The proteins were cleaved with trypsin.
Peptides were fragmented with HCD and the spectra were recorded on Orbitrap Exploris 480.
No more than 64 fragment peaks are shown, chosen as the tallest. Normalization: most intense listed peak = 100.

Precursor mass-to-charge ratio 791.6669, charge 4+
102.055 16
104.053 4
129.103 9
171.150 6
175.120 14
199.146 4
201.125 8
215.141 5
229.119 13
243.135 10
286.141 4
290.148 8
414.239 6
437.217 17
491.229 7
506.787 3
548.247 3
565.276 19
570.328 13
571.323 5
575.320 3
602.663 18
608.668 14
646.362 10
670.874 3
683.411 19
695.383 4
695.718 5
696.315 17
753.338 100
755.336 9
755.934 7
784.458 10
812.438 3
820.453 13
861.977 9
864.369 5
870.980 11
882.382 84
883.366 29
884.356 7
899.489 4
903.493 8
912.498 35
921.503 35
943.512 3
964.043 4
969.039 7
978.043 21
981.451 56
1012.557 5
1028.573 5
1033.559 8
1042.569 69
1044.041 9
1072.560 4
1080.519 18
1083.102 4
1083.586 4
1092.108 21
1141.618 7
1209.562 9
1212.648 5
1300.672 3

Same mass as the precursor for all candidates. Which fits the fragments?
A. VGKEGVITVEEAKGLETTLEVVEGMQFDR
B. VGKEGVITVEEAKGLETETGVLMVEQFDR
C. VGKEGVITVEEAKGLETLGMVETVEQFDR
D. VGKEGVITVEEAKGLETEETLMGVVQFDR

The answer is VGKEGVITVEEAKGLETTLEVVEGMQFDR, option A. The b and y ion matches total 27 for A, 16 for B, 16 for C and 16 for D.

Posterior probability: 99%
Matched peaks:
102.055: E immonium
104.053: M immonium
129.103: a2+
171.150: int(VV-CO)
175.120: y1+
199.146: int(VV)
201.125: int(TV)
215.141: int(IT)
229.119: int(VE)
243.135: int(LE)
286.141: int(EGV)
290.148: y2+
414.239: b4+
437.217: y3+
491.229: y8++
506.787: b10++
548.247: y4-NH3+
565.276: y4+
570.328: b6+
670.874: b13++
683.411: b7+
695.383: b20+++
695.718: b20+++ iso1
696.315: y5+
753.338: y6+
755.934: b15++
784.458: b8+
820.453: b16++
861.977: b17-H2O++
864.369: y7-H2O+
870.980: b17++
882.382: y7+
912.498: b18-H2O++
921.503: b18++
969.039: b19-H2O++
978.043: b19++
981.451: y8+
1033.559: b20-H2O++
1042.569: b20++
1080.519: y9+
1083.102: b21-H2O++
1083.586: b21-NH3++
1092.108: b21++
1141.618: b11+
1209.562: y10+
1212.648: b12+